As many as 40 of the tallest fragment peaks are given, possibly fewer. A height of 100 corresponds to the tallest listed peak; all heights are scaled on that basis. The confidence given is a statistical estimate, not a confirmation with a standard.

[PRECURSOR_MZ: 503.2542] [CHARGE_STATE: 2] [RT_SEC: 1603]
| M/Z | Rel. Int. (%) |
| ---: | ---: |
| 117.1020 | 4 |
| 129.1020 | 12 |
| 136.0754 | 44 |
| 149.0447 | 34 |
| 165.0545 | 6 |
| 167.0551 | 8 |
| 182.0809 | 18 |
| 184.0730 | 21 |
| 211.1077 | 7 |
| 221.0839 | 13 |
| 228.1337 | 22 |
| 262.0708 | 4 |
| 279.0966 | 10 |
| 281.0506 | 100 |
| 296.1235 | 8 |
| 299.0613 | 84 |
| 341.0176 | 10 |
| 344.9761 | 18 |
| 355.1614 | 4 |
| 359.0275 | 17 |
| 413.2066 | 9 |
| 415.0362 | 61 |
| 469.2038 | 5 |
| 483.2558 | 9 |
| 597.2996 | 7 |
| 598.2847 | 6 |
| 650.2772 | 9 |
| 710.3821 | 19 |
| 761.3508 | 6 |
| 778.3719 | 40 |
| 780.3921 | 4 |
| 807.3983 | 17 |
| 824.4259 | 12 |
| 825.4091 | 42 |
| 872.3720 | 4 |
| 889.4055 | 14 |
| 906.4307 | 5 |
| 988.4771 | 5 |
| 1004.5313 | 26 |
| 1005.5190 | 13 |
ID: VQKPDAANY, 99%
Modifications: none; Formula: C44H68N12O15; Theoretical neutral mass: 1004.4927 Da; Precursor mass error: +1.1 ppm; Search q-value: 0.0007; From protein: Anillin (ANLN, Q9NQW6); Protein positions: 822-830; Species: Homo sapiens; Neutral mass: 1004.494 Da
Matched peaks: 136.0754 is imm(Y), 182.0809 is y1, 211.1077 is b2-NH3, 228.1337 is b2, 279.0966 is y2-NH3, 296.1235 is y2, 355.1614 is internal PDAA, 469.2038 is internal PDAAN, 650.2772 is y6, 710.3821 is b7, 761.3508 is y7-NH3, 778.3719 is y7, 807.3983 is b8-NH3, 824.4259 is b8, 889.4055 is y8-NH3, 906.4307 is y8

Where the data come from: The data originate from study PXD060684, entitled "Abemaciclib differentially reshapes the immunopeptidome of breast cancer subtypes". In terms of species, the sample is from Homo sapiens. The study examines how the CDK4/6 inhibitor abemaciclib remodels the MHC class I immunopeptidome of breast cancer cells. This dataset covers HR+ CAMA-1 cells treated with abemaciclib or DMSO vehicle, with MHC-I associated peptides analysed by label-free LC-MS/MS. MHC-I associated peptides dried, solubilized in 5% ACN/4% formic acid, separated on 25 cm Aurora C18 column with 106-min gradient on Vanquish Neo UHPLC; Orbitrap Ascend, DDA with HCD 27%. Conditions of this sample: strain: CAMA-1; material: cell line; health: breast adenocarcinoma (HR+); treatment: abemaciclib. No protease step here; the peptides were measured undigested. Instrument for these spectra: LTQ FT.